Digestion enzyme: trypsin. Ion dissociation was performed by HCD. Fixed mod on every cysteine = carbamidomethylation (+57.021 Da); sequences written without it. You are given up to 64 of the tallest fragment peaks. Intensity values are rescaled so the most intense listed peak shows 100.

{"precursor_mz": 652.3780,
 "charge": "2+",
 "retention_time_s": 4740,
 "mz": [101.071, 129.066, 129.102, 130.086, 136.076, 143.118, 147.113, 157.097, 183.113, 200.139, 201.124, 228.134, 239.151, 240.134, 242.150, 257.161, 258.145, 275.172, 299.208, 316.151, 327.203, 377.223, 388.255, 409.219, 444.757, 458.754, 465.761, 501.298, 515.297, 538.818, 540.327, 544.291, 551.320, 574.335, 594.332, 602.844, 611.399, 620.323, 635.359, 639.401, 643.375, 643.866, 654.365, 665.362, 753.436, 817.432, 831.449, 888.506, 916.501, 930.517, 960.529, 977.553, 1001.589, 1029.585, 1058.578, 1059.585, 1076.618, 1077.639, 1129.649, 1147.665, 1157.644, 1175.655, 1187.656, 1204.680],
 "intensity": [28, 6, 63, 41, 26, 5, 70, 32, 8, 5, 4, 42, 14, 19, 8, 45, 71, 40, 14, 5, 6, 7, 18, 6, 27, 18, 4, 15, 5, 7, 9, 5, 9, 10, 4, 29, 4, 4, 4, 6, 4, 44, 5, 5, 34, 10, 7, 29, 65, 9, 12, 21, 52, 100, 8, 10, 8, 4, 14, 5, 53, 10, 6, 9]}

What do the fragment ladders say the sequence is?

For precursor m/z 652.3780 and charge 2+: neutral mass 1302.741 Da.

We read the y series from the C-terminus, starting from water plus a proton (19.018):
y1 147.113: +128.095 = K
y2 275.172: +128.059 = Q
y3 388.255: +113.083 = L/I
y4 551.320: +163.065 = Y
y5 665.362: +114.042 = N
y ion 977.553: +312.191 = a gap consistent with R + R
y ion 1076.618: +99.065 = V
y ion 1147.665: +71.047 = A
y ion 1204.680: +57.015 = G
How far from the last y ion to MH+? 99.07 = V

For the b series, read from the N-terminus and start from a proton (1.007):
b ion 157.097: +156.090 = maybe R, or G + V; order not shown
b ion 228.134: +71.037 = A
b ion 327.203: +99.069 = V
b ion 540.327: +213.124 = maybe G + R, or N + V; order not shown
b ion 639.401: +99.074 = V
b ion 753.436: +114.035 = N
b ion 916.501: +163.065 = Y
b ion 1029.585: +113.084 = L/I
b ion 1157.644: +128.059 = Q
What is left from the last b ion to MH+ less water: 128.09 = K

Putting the steps together: VGAV[gap 213.124]VNYLQK. This is not a full sequence. Each L may be isoleucine.

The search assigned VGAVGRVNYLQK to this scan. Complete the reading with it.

GR weighs 213.123, for the gap of 213.124.
Whole peptide: calculated 1302.741 Da, measured 1302.741.

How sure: very strong
Interpreted peaks:
101.071,imm(Q)
129.066,internal GA
129.102,a(2)+
130.086,y(1)-NH3+
136.076,imm(Y)
147.113,y(1)+
157.097,b(2)+
200.139,a(3)+
228.134,b(3)+
242.150,internal LQ
257.161,y(2)-H2O+
258.145,y(2)-NH3+
275.172,y(2)+
299.208,a(4)+
327.203,b(4)+
377.223,b(8)++
388.255,y(3)+
458.754,b(9)++
515.297,b(10)++
538.818,y(9)++
540.327,b(6)+
551.320,y(4)+
574.335,y(10)++
594.332,y(11)-NH3++
602.844,y(11)++
611.399,a(7)+
639.401,b(7)+
643.375,precursor-H2O++
643.866,precursor-NH3++
665.362,y(5)+
753.436,b(8)+
888.506,a(9)+
916.501,b(9)+
960.529,y(8)-NH3+
977.553,y(8)+
1001.589,a(10)+
1029.585,b(10)+
1076.618,y(9)+
1129.649,a(11)+
1147.665,y(10)+
1157.644,b(11)+
1187.656,y(11)-NH3+
1204.680,y(11)+